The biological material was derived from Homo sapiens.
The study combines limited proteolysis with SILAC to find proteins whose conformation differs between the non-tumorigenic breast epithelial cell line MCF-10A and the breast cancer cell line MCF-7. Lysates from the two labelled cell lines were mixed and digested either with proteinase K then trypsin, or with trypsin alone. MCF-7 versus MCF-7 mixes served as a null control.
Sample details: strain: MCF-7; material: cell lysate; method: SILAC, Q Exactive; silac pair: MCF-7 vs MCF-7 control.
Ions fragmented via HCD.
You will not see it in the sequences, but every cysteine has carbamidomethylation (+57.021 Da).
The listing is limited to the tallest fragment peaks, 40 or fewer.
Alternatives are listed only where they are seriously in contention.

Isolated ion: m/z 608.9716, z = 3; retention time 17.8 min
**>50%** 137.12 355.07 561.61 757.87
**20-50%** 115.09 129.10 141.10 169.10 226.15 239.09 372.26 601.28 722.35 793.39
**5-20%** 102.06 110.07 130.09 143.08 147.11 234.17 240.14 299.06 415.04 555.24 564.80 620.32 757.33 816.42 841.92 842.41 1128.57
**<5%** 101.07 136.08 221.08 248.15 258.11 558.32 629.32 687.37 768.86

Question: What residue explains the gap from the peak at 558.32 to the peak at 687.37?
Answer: The gap is 129.05, which matches glutamate (E), residue mass 129.04.

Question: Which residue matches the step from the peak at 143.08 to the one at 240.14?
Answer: The observed gap, 97.06, agrees with the residue mass of proline (P), 97.05.

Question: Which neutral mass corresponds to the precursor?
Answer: The value is 1823.893 Da, the product of (m/z − 1.00728) and 3.

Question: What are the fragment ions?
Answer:
147.11 y1 +K
372.26 y3 +PK
558.32 y5 +GE
687.37 y6 +E
816.42 y7 +E
1128.57 y10 +PSK
564.80 y10 2+
629.32 y11 2+ +E
722.35 y13 2+ +GE
757.87 y14 2+ +A
793.39 y15 2+ +A
841.92 y16 2+ +P
561.61 y16 3+
143.08 b2 +AA
240.14 b3 +P
129.10 y1-H2O
130.09 y1-NH3
620.32 y11-H2O 2+
115.09 a2
258.11 int(AGE)
555.24 int(PAAGEE)
102.06 imm(E)

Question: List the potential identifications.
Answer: AAPAAGEEPSKEEGEPKK (almost certain)